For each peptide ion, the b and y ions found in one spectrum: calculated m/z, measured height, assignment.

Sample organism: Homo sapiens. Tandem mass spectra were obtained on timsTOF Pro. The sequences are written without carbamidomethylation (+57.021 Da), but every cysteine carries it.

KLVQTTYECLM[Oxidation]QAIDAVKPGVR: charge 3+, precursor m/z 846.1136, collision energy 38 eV
```text
341.255|105 b3,
428.262|432 y4,
469.313|232 b4,
513.309|1000 y10^2,
556.357|568 y5,
570.361|505 b5,
618.818|674 b10^2,
650.856|705 y12^2,
655.425|705 y6,
671.409|389 b6,
692.336|505 b11^2,
726.462|558 y7,
756.365|610 b12^2,
834.472|126 b7,
841.489|516 y8,
848.426|221 b14^2,
851.934|463 y15^2,
933.466|610 y16^2,
954.573|116 y9,
983.990|105 y17^2,
990.992|547 b17^2,
1025.610|253 y10,
1034.514|126 y18^2,
1098.543|242 y19^2,
1148.077|368 y20^2,
1153.669|232 y11,
1236.629|442 b10
```

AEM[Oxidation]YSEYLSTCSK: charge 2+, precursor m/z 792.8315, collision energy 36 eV
```text
234.145|465 y2,
348.122|1000 b3,
394.175|748 y3,
495.223|992 y4,
511.186|378 b4,
582.255|559 y5,
598.218|779 b5,
695.339|220 y6,
727.260|339 b6,
858.403|520 y7,
890.324|181 b7,
987.445|480 y8,
1003.408|157 b8,
1074.477|157 y9,
1237.541|512 y10,
1384.576|465 y11,
1438.550|173 b12
```

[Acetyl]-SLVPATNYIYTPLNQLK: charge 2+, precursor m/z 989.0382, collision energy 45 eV
```text
243.134|1000 b2,
342.202|698 b3,
439.255|414 b4,
502.298|543 y4,
611.340|500 b6,
615.382|586 y5,
712.435|681 y6,
725.383|103 b7,
813.483|595 y7,
888.446|354 b8,
976.546|233 y8,
1001.530|405 b9,
1089.630|259 y9,
1252.694|86 y10,
1366.737|362 y11,
1467.784|224 y12,
1635.874|181 y14
```